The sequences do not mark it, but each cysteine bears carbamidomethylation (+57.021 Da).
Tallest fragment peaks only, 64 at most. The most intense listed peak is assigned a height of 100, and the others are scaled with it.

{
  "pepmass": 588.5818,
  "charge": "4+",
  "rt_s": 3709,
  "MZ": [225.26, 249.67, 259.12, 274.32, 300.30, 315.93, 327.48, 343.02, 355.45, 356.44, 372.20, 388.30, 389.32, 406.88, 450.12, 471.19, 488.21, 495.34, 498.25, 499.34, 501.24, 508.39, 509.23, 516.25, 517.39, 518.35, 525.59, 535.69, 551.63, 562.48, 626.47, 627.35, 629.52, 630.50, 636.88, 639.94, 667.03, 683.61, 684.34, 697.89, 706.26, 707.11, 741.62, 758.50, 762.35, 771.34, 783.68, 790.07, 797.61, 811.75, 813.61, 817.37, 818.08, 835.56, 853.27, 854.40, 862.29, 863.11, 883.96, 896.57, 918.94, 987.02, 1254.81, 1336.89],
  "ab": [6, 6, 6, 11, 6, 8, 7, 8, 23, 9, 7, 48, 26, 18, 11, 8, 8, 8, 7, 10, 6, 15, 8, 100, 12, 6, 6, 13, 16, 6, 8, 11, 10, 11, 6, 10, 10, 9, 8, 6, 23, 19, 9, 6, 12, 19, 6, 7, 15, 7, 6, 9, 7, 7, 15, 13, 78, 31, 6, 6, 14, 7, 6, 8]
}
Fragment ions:
274.32 → y2 +VR
388.30 → y3 +N
516.25 → y4 +Q
629.52 → y5 +L
758.50 → y6 +E
771.34 → y12^2+
355.45 → b3 +KLI
683.61 → b6 +TIN
811.75 → b7 +Q
1254.81 → b10 +EWK
797.61 → b13^2+ +PIE
862.29 → b14^2+ +E
918.94 → b15^2+ +L
499.34 → y4-NH3
225.26 → b2-NH3
853.27 → b14-H2O^2+
327.48 → a3
783.68 → a7
517.39 → y4 isotope
Proposed peptides:
#1 KLITINQEWKPIEELQNVR | confident, 99%
Mods: none; Calculated monoisotopic mass: 2350.3009 Da; Precursor mass error: -1.2 ppm; Matched intensity: 47%; Bonds covered: 9 of 18; Precursor neutral mass: 2350.298 Da; Order not shown by the fragments: K1-I3, T4-N6, E8-K10, P11-E13, V18-R19

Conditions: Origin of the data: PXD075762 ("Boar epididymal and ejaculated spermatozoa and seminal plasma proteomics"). Sample source (organism): Sus scrofa domesticus. Sample details: strain: Pietrain; material: epididymal spermatozoa; health: mature fertile; fraction: gel band 19; extract: SDS extraction, SDS-PAGE in-gel tryptic digest. Protease used: trypsin. Fragmentation by CID; spectra measured on LTQ Orbitrap Velos. Low-resolution MS/MS; allow 0.5 m/z on fragment masses.